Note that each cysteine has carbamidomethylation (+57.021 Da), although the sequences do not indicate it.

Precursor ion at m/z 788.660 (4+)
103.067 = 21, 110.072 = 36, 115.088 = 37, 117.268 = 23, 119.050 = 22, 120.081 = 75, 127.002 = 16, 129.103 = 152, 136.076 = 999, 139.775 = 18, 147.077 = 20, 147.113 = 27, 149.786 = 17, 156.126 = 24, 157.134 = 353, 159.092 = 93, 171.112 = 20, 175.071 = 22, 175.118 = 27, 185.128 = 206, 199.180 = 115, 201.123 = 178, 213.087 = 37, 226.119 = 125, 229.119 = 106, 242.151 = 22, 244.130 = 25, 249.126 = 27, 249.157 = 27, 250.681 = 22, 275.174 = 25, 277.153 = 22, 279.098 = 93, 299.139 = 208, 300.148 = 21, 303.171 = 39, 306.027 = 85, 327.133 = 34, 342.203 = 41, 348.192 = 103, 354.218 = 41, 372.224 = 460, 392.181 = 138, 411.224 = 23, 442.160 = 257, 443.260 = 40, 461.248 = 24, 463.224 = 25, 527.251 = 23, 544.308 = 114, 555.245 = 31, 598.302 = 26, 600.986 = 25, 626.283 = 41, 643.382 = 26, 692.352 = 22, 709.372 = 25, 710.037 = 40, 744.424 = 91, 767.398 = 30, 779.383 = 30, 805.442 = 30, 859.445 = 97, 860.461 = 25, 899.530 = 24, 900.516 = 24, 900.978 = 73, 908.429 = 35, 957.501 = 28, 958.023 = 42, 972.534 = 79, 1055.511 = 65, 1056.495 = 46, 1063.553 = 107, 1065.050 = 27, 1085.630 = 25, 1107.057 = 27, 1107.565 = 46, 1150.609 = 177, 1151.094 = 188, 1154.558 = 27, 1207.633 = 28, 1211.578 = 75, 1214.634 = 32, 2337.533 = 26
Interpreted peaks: imm. Y 136.076, y3 372.224, a2 157.134, YYD internal 442.160, YY-28 internal 299.139, b2 185.128, IS internal 201.123, y21^2 1150.609, y1-18 129.103, YDL internal 392.181, PQ internal 226.119, y5 544.308, y19^2 1063.553, DL internal 229.119, b3 348.192, y8 859.445, YD internal 279.098, y7 744.424, y9 972.534, y16^2 900.978, DLI internal 342.203, b5 626.283, y4 443.260, PD internal 213.087, imm. H 110.072, YY internal 327.133, LYYD internal 555.245, y21^3 767.398, y1 147.113, y6 643.382, y10 1085.630, y19^3 709.372, y2 275.174, y16^3 600.986, SS internal 175.071, LY internal 277.153, SS-28 internal 147.077
Sequences that fit:
#1 ALYYDLISSPDIHGTYKELLDTVTAPQK: 99%
Modified residues: none | Chemical formula: C144H223N33O46 | Intensity explained: 72% | Backbone bonds with an ion: 16 of 27 | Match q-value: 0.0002 | Measured neutral mass: 3150.611 Da | Order not fixed by the main ion series: A1-L2, Y4-D5, P10-I12, H13-E18

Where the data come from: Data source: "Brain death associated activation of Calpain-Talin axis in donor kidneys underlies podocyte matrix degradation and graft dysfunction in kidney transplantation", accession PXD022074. Species sampled: Homo sapiens. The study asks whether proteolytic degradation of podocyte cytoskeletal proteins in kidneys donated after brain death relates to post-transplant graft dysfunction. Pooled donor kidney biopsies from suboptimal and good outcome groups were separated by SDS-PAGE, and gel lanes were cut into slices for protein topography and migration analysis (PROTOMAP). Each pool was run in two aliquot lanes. Recorded for this sample: run type: fraction series; material: kidney cortex biopsy, pooled; fraction: gel slice 14. Digestion of the proteins employed trypsin. The data come from Q Exactive HF.